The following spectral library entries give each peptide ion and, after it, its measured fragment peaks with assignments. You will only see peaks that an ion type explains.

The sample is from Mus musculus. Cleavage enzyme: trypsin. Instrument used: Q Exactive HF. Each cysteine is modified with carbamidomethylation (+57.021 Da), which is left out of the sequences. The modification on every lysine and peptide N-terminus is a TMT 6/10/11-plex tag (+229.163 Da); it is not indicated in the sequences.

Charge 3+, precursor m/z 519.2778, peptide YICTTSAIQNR
101.072 132 (imm. Q)
133.044 663 (imm. C(cam))
136.076 917 (imm. Y)
157.134 221 (int(AI-CO))
158.093 166 (y1-NH3)
175.119 514 (y1)
185.129 205 (int(AI))
230.171 843 (intact tag)
272.137 155 (y2-NH3)
289.163 164 (y2)
365.240 159 (a1)
393.235 999 (b1)
417.222 505 (y3)
478.325 177 (a2)
506.319 914 (b2)
530.307 383 (y4)
601.343 355 (y5)
638.354 132 (a3)
666.349 432 (b3)
688.376 738 (y6)
Chance of being right: 0.99

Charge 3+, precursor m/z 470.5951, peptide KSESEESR
102.056 240 (imm. E)
112.088 224 (imm. R-NH3)
158.093 323 (y1-NH3)
175.120 660 (y1)
230.171 953 (intact tag)
262.152 999 (y2)
391.195 193 (y3)
402.255 241 (b3++)
445.772 142 (b4++)
510.293 396 (b5++)
574.816 343 (b6++)
607.269 92 (y5)
618.325 72 (b7++)
823.341 83 (y7)
Chance of being right: 0.99

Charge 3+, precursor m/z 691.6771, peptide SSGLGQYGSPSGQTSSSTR
101.072 126 (imm. Q)
136.076 999 (imm. Y)
145.061 35 (int(SG))
157.098 127 (int(SP-CO))
175.119 54 (y1)
185.093 107 (int(SP))
186.088 231 (int(GQ))
230.171 146 (intact tag)
259.141 40 (y2-NH3)
317.203 114 (b1)
370.173 37 (int(PSGQ))
461.257 358 (b3)
504.242 118 (y10++)
537.263 125 (y5)
546.347 175 (a4)
574.341 522 (b4)
631.362 371 (b5)
638.311 192 (y6)
731.424 150 (a6)
759.420 778 (b6)
823.393 266 (y8)
894.487 56 (a7)
910.423 245 (y9)
922.483 100 (b7)
1007.479 592 (y10)
1133.516 41 (y12-H2O)
1151.528 159 (y12)
Chance of being right: 0.99